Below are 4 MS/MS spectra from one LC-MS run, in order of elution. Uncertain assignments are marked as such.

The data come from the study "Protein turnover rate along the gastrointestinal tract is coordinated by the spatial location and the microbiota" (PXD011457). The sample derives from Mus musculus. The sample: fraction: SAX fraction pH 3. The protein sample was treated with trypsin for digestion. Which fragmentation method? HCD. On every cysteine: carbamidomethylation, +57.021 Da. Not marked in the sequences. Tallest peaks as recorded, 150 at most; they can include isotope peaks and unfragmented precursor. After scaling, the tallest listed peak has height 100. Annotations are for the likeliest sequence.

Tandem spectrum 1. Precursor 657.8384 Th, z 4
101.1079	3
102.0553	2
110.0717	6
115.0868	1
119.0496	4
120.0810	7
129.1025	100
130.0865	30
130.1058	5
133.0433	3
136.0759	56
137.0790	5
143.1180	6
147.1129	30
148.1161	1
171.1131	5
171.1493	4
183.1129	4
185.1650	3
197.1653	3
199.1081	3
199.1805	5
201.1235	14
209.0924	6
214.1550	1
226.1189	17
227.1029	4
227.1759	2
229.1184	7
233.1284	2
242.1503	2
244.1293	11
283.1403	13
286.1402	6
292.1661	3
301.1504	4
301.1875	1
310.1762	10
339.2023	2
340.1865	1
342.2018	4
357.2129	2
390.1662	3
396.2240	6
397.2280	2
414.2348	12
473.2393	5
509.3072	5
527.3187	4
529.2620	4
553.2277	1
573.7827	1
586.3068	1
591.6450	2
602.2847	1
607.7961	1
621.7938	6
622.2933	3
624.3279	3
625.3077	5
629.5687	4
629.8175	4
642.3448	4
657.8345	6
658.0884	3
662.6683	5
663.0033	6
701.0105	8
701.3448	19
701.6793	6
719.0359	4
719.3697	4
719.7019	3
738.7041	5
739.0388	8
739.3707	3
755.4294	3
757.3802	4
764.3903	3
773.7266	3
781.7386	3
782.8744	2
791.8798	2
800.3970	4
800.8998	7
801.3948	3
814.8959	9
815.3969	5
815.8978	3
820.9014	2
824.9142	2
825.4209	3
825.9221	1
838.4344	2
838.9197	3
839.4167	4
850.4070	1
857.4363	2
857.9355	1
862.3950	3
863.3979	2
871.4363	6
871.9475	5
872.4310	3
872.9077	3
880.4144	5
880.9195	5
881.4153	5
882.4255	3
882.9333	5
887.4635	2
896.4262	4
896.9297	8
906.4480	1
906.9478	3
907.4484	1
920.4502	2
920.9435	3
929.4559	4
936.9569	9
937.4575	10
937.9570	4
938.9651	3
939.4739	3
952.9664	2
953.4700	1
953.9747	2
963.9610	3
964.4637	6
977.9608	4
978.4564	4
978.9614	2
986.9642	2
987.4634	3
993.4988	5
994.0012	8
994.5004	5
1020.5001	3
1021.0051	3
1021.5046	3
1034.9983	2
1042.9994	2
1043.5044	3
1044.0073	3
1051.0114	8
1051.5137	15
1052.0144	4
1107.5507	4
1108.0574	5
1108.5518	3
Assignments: 147.1129 y1 +K, 310.1762 y2 +Y, 473.2393 y3 +Y, 602.2847 y4 +E, 862.3950 y6 +PY, 573.7827 y9^2 +AGR, 800.3970 y13^2, 880.4144 y14^2 +C, 936.9569 y15^2 +I, 993.4988 y16^2 +I, 662.6683 y16^3, 1051.0114 y17^2 +D, 701.0105 y17^3, 1107.5507 y18^2 +L, 738.7041 y18^3, 586.3068 y19^4 +K, 171.1131 b2 +IG, 286.1402 b3 +D, 414.2348 b4 +K, 527.3187 b5 +L, 642.3448 b6 +D, 755.4294 b7 +I, 719.0359 b19^3, 129.1025 y1-H2O, 130.0865 y1-NH3, 292.1661 y2-H2O, 529.2620 y8-H2O^2, 791.8798 y13-NH3^2, 396.2240 b4-H2O, 199.1081 b4-NH3^2, 509.3072 b5-H2O, 143.1180 a2, 301.1504 internal-GDK, 342.2018 internal-LDI, 357.2129 internal-DKL, 390.1662 internal-PYE, 553.2277 internal-PYEY, 101.1079 Imm-K, 102.0553 Imm-E, 133.0433 Imm-C(cam), 136.0759 Imm-Y, 130.1058 y1-H2O M+1, 137.0790 Imm-Y M+1, 148.1161 y1 M+1, 397.2280 b4-H2O M+1, 663.0033 y16^3 M+1, 701.3448 y17^3 M+1, 701.6793 y17^3 M+2, 719.3697 b19^3 M+1, 719.7019 b19^3 M+2, 739.0388 y18^3 M+1, 739.3707 y18^3 M+2, 800.8998 y13^2 M+1, 801.3948 y13^2 M+2, 863.3979 y6 M+1, 880.9195 y14^2 M+1, 881.4153 y14^2 M+2, 937.4575 y15^2 M+1, 937.9570 y15^2 M+2, 994.0012 y16^2 M+1, 994.5004 y16^2 M+2, 1051.5137 y17^2 M+1, 1052.0144 y17^2 M+2, 1108.0574 y18^2 M+1, 1108.5518 y18^2 M+2
First choice: IGDKLDIICPRAEAGRPYEYYK at M+1
Posterior probability: 99%
Other candidates: none in contention
Elemental formula: C118H183N31O35S | Cleavages seen: 14 of 21 | Order not shown by the fragments: I1-G2, P10-E13, A14-R16, P17-Y18

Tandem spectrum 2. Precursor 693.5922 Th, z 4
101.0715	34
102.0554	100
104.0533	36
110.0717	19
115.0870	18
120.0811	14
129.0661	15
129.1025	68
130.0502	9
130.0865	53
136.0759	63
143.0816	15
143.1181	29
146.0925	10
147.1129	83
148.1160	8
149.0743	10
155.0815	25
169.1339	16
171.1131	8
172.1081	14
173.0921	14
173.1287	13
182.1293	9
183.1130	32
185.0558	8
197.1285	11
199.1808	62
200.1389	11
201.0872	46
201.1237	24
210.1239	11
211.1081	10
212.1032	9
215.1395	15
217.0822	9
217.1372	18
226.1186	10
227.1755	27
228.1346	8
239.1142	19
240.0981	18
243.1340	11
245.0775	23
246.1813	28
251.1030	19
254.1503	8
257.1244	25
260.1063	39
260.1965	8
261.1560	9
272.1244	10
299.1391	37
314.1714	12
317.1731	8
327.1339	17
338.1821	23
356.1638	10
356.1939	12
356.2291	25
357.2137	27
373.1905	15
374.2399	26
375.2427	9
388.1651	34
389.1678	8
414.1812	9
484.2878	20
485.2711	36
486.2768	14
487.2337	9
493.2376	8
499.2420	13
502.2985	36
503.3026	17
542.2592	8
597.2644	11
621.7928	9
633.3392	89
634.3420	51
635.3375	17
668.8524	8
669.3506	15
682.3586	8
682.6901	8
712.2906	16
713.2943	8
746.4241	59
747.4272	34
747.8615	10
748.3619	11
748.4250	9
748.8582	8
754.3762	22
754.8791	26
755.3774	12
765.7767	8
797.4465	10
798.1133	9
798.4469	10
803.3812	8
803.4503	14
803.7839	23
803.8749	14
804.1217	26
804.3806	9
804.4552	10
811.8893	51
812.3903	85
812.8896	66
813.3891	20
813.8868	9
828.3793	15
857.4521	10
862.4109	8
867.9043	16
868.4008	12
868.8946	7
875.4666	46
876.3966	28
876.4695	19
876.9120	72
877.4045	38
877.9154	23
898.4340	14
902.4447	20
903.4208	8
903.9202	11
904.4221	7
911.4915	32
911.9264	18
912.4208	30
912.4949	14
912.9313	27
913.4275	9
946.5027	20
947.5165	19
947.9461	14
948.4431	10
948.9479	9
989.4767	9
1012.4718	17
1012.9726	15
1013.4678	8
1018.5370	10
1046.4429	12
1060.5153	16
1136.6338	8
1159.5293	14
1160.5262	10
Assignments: 147.1129 y1 +K, 246.1813 y2 +V, 374.2399 y3 +Q, 502.2985 y4 +Q, 633.3392 y5 +M, 317.1731 y5^2, 746.4241 y6 +L, 875.4666 y7 +E, 946.5027 y8 +A, 129.0661 b2 +AG, 226.1186 b3 +P, 414.1812 b5 +GM, 669.3506 b7 +VR, 797.4465 b8 +K, 911.4915 b9 +N, 912.4208 b19^2, 947.9461 b20^2 +A, 129.1025 y1-H2O, 130.0865 y1-NH3, 356.2291 y3-H2O, 357.2137 y3-NH3, 484.2878 y4-H2O, 485.2711 y4-NH3, 857.4521 y7-H2O, 803.3812 b17-H2O^2, 803.8749 b17-NH3^2, 867.9043 b18-H2O^2, 903.4208 b19-H2O^2, 101.0715 a2, 212.1032 internal-GPG, 254.1503 internal-PGV, 272.1244 internal-VGN(+0.98), 314.1714 internal-AEL, 356.1939 internal-QQV, 373.1905 internal-LMQ, 388.1651 internal-MQQ, 487.2337 internal-MQQV, 102.0554 Imm-E, 104.0533 Imm-M, 148.1160 y1 M+1, 375.2427 y3 M+1, 389.1678 internal-MQQ M+1, 486.2768 y4-NH3 M+1, 503.3026 y4 M+1, 634.3420 y5 M+1, 747.4272 y6 M+1, 748.4250 y6 M+2, 798.4469 b8 M+1, 804.3806 b17-NH3^2 M+1, 868.4008 b18-H2O^2 M+1, 868.8946 b18-H2O^2 M+2, 876.4695 y7 M+1, 903.9202 b19-H2O^2 M+1, 904.4221 b19-H2O^2 M+2, 912.4949 b9 M+1, 948.4431 b20^2 M+1, 948.9479 b20^2 M+2
First choice: AGPGMVRKNPGVGN(+0.98)GDDEAAELMQQVK at M+2
Posterior probability: 80%
Other candidates: AGPGMVRKNPGVGNGDDEAAELMQQVK at M+3 [10%]

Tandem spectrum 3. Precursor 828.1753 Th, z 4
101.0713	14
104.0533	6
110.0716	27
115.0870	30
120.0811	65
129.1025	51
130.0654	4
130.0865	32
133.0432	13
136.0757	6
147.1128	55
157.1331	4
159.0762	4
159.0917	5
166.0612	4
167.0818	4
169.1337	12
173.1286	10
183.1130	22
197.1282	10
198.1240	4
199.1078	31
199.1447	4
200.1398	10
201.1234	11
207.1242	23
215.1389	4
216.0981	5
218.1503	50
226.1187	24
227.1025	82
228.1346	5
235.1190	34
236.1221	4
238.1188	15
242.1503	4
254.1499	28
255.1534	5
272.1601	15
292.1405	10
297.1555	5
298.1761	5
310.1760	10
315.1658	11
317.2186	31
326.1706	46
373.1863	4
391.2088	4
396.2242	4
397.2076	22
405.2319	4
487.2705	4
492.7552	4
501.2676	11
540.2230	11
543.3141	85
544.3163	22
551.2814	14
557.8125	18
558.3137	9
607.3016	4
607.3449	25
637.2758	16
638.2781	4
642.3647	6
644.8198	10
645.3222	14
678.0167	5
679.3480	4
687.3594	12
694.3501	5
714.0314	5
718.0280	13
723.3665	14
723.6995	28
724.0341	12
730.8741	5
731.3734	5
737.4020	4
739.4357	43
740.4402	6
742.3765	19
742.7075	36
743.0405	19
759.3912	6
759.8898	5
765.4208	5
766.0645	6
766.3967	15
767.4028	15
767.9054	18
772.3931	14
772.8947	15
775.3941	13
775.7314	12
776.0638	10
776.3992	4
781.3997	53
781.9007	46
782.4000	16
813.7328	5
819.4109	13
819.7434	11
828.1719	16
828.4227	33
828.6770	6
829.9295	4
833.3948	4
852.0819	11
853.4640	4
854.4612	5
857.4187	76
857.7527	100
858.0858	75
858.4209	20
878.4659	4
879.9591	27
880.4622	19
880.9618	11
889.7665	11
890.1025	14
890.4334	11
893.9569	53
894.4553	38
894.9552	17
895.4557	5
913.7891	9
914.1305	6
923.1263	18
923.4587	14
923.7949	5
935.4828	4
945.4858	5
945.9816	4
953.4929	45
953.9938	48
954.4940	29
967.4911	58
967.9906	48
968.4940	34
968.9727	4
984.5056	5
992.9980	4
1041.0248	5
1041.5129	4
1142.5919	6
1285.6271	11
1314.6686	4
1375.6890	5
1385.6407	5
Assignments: 147.1128 y1 +K, 218.1503 y2 +A, 317.2186 y3 +V, 543.3141 y5 +PE, 272.1601 y5^2, 739.4357 y7 +PV, 854.4612 y8 +D, 1375.6890 y13, 813.7328 y22^3, 501.2676 b9^2, 557.8125 b10^2 +L, 607.3449 b11^2 +V, 405.2319 b11^3, 687.3594 b12^2 +C, 730.8741 b13^2 +S, 781.3997 b14^2 +T, 829.9295 b15^2 +P, 893.9569 b16^2 +Q, 967.4911 b17^2 +F, 645.3222 b17^3, 723.3665 b19^3 +PH, 742.3765 b20^3 +G, 775.3941 b21^3 +V, 1285.6271 b23^2 +MD, 857.4187 b23^3, 889.7665 b24^3 +P, 129.1025 y1-H2O, 130.0865 y1-NH3, 200.1398 y2-H2O, 201.1234 y2-NH3, 679.3480 y13-H2O^2, 853.4640 b8-NH3, 984.5056 b9-NH3, 492.7552 b9-NH3^2, 772.3931 b14-H2O^2, 772.8947 b14-NH3^2, 169.1337 internal-PV-CO, 197.1282 internal-PV, 198.1240 internal-PQ-CO, 199.1078 internal-TP, 207.1242 internal-PH-CO, 216.0981 internal-NT, 226.1187 internal-PQ, 227.1025 internal-PE, 235.1190 internal-PH, 292.1405 internal-PHG, 326.1706 internal-VPE, 373.1863 internal-PQF, 391.2088 internal-PHGV, 397.2076 internal-PEVA, 607.3016 internal-PQFPH, 637.2758 internal-PHGVMD, 101.0713 Imm-Q, 104.0533 Imm-M, 110.0716 Imm-H, 120.0811 Imm-F, 133.0432 Imm-C(cam), 236.1221 internal-PH M+1, 544.3163 y5 M+1, 558.3137 b10^2 M+1, 638.2781 internal-PHGVMD M+1, 723.6995 b19^3 M+1, 724.0341 b19^3 M+2, 731.3734 b13^2 M+1, 740.4402 y7 M+1, 742.7075 b20^3 M+1, 743.0405 b20^3 M+2, 775.7314 b21^3 M+1, 776.0638 b21^3 M+2, 776.3992 b21^3 M+3, 781.9007 b14^2 M+1, 782.4000 b14^2 M+2, 857.7527 b23^3 M+1, 858.0858 b23^3 M+2, 858.4209 b23^3 M+3, 890.1025 b24^3 M+1, 890.4334 b24^3 M+2, 894.4553 b16^2 M+1, 894.9552 b16^2 M+2, 895.4557 b16^2 M+3, 967.9906 b17^2 M+1, 968.4940 b17^2 M+2
First choice: RAISRNTAMLVCSTPQFPHGVMDPVPEVAK at M+1
Posterior probability: 99%
Other candidates: none in contention
Elemental formula: C143H234N42O42S3 | Cleavages seen: 20 of 29 | Order not shown by the fragments: R1-A8, P18-H19, P26-E27

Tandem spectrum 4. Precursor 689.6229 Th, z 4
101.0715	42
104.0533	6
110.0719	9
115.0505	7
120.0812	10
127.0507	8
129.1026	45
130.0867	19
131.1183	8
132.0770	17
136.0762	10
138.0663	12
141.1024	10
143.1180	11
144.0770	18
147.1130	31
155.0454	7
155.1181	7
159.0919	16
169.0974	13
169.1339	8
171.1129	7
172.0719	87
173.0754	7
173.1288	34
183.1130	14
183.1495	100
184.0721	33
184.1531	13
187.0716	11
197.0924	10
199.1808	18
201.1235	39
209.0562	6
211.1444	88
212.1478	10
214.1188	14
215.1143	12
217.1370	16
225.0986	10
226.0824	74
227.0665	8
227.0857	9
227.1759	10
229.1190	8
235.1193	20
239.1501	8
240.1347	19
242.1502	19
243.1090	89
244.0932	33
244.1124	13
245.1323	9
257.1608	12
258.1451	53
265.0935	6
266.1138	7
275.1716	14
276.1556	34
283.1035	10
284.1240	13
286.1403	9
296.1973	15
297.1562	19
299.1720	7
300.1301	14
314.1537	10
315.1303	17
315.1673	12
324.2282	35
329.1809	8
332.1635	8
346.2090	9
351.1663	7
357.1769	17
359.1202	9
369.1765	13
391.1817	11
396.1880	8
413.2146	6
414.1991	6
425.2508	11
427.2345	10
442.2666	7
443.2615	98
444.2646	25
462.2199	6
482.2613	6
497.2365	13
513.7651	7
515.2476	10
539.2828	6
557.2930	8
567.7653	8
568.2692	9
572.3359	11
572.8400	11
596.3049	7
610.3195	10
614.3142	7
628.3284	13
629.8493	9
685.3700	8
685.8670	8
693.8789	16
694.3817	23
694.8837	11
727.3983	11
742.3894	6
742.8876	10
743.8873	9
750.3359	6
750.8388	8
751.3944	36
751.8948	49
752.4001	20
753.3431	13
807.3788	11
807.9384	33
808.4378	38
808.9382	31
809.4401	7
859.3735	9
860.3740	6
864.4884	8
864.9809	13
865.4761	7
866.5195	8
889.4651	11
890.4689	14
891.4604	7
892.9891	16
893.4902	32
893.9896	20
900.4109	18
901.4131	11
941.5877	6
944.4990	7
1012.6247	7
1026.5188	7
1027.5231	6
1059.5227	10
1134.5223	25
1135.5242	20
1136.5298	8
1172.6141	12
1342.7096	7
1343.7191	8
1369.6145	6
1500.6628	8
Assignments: 147.1130 y1 +K, 275.1716 y2 +Q, 346.2090 y3 +A, 443.2615 y4 +P, 941.5877 y8, 1012.6247 y9 +A, 572.3359 y10^2 +M, 629.8493 y11^2 +D, 693.8789 y12^2 +Q, 751.3944 y13^2 +D, 807.9384 y14^2 +I, 892.9891 y16^2 +GL, 201.1235 b2 +LS, 442.2666 b4 +LQ, 557.2930 b5 +D, 628.3284 b6 +A, 727.3983 b7 +V, 1026.5188 b10 +NQG, 129.1026 y1-H2O, 130.0867 y1-NH3, 257.1608 y2-H2O, 258.1451 y2-NH3, 329.1809 y3-NH3, 425.2508 y4-H2O, 685.3700 y12-NH3^2, 742.3894 y13-H2O^2, 742.8876 y13-NH3^2, 183.1130 b2-H2O, 296.1973 b3-H2O, 539.2828 b5-H2O, 610.3195 b6-H2O, 173.1288 a2, 286.1403 internal-DAV, 297.1562 internal-PAQ, 299.1720 internal-QGL, 300.1301 internal-NQG, 315.1303 internal-QDA, 357.1769 internal-LQD, 359.1202 internal-DQD, 413.2146 internal-AVNQ, 414.1991 internal-QDAV, 101.0715 Imm-Q, 104.0533 Imm-M, 444.2646 y4 M+1, 572.8400 y10^2 M+1, 685.8670 y12-NH3^2 M+1, 694.3817 y12^2 M+1, 694.8837 y12^2 M+2, 751.8948 y13^2 M+1, 752.4001 y13^2 M+2, 808.4378 y14^2 M+1, 808.9382 y14^2 M+2, 809.4401 y14^2 M+3, 893.4902 y16^2 M+1, 893.9896 y16^2 M+2, 1027.5231 b10 M+1
First choice: LSLQDAVNQGLIDQDMATRLKPAQK at M+2
Posterior probability: 98%
Other candidates: none in contention
Elemental formula: C117H201N35O39S | Cleavages seen: 18 of 24 | Order not shown by the fragments: L1-S2, L3-Q4, N8-Q9, T18-K21